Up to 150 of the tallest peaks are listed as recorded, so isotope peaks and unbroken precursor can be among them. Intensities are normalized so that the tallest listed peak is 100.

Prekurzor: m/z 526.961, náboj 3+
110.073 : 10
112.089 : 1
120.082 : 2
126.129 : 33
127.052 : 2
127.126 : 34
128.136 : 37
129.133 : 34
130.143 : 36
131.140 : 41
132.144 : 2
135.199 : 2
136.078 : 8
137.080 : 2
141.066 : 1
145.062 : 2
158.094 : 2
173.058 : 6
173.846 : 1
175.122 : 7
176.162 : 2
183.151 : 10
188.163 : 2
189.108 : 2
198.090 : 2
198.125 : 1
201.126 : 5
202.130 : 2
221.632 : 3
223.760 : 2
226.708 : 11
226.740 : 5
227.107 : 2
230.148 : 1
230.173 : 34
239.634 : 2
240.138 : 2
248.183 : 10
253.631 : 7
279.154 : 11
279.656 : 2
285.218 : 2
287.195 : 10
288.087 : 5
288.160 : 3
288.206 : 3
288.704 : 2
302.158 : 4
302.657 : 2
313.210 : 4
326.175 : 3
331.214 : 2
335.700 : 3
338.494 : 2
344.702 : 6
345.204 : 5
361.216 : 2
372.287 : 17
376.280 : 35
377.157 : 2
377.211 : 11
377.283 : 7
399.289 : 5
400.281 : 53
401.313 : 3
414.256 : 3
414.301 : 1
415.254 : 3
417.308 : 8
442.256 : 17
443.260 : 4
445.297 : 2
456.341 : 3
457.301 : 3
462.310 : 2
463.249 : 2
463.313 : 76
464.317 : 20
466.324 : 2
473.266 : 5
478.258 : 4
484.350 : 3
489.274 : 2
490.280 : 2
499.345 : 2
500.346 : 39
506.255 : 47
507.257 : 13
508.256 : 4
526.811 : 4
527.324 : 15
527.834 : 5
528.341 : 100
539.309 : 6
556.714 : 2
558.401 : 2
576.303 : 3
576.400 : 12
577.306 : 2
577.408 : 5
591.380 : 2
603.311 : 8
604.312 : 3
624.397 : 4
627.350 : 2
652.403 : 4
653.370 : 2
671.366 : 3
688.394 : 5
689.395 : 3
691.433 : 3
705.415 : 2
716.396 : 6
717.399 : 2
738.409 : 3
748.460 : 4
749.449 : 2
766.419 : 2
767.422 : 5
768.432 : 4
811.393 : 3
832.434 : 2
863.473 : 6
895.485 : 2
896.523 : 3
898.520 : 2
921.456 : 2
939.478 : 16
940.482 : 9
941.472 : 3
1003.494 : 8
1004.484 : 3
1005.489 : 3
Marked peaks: y2 = 463.313, b2 = 506.255, reporter ion = 131.140, reporter ion = 128.136, reporter ion = 130.143, y1 = 376.280, cleaved tag = 230.173, reporter ion = 127.126, reporter ion = 129.133, reporter ion = 126.129, y2 isotope = 464.317, b2-CH4SO = 442.256, b7-CH4SO = 939.478, b2 isotope = 507.257, y3 = 576.400, b1 = 377.211, b7-CH4SO isotope = 940.482, b3 = 603.311, y1 isotope = 377.283, b3-CH4SO = 539.309, b4 = 716.396, y6 = 863.473, y3 isotope = 577.408, int. DGD = 288.087, b5-CH4SO = 767.422, a4 = 688.394, y5 = 748.460, b2 2nd isotope = 508.256, a2 = 478.258, b2-CH4SO isotope = 443.260, b4-CH4SO = 652.403, b5-CH4SO isotope = 768.432, b7-CH4SO 2nd isotope = 941.472, int. PID = 326.175, y4 = 691.433, b3 isotope = 604.312, a4 isotope = 689.395, b4 isotope = 717.399, reporter ion isotope = 132.144, y2-H2O = 445.297
First choice: [TMT6plex]-M[Oxidation]EPIDGDLSK[TMT6plex] (confident, 99%)
Modifications: a TMT 6/10/11-plex tag on the N-terminus, oxidation on M1 and a TMT 6/10/11-plex tag on K10
Calculated mass: 1577.8377 Da
Matched intensity: 53%
Cleavages seen: 9 of 9
Observed mass: 1577.861 Da
Stretches of unproven order: none

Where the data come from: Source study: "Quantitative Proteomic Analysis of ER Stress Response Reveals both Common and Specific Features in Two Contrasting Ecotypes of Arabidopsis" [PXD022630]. Material from Arabidopsis thaliana was analysed. Whole 9-day-old seedlings treated 12 h with 5 µg/mL tunicamycin or untreated; urea lysis, TCA precipitation, trypsin digestion, TMT labelling, high-pH reverse-phase fractionation, nanoLC-MS/MS on Q Exactive Plus. Recorded for this sample: material: whole seedlings. The protease used was trypsin. Tandem mass spectra were obtained by HCD.